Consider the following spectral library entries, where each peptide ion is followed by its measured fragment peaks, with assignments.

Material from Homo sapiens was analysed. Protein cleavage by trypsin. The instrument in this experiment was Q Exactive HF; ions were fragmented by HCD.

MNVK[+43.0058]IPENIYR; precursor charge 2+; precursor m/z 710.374
101.071  1
104.053  14 = Imm-M
110.071  4
111.044  1
120.081  5
127.086  15
129.102  14
130.065  2
130.086  2
133.086  7
136.076  18 = Imm-Y
147.113  6
157.134  2
158.092  2 = y1-NH3
159.092  5
173.128  2
175.119  13 = y1
185.092  2
186.124  2
187.144  3
201.069  4
201.124  2
215.139  2
218.095  1 = a2
227.174  1
228.171  3
229.063  2 = b2-NH3
229.119  2
246.090  38 = b2
254.148  3
257.198  1
271.176  7 = internal VK[+43.0058]
288.203  5
328.133  1 = b3-NH3
333.195  2
338.183  2 = y2
341.147  2 = internal PEN
345.158  18 = b3
362.185  8
368.193  2
385.218  4 = internal NVK[+43.0058]
396.201  4 = y6²⁺
413.214  1
454.224  4
471.240  1
475.076  1
493.084  1
495.079  2
499.234  4 = b4-NH3
516.261  4 = b4
548.288  1 = y4-NH3
560.282  2
565.309  8 = y4
586.336  3
694.356  2 = y5
734.405  2
774.381  5 = y6-NH3
791.402  100 = y6
904.488  34 = y7
1032.581  12
1058.556  10 = y8-NH3
1075.583  5 = y8
1157.637  2 = y9-NH3
1174.637  2 = y9
Posterior probability: 0.90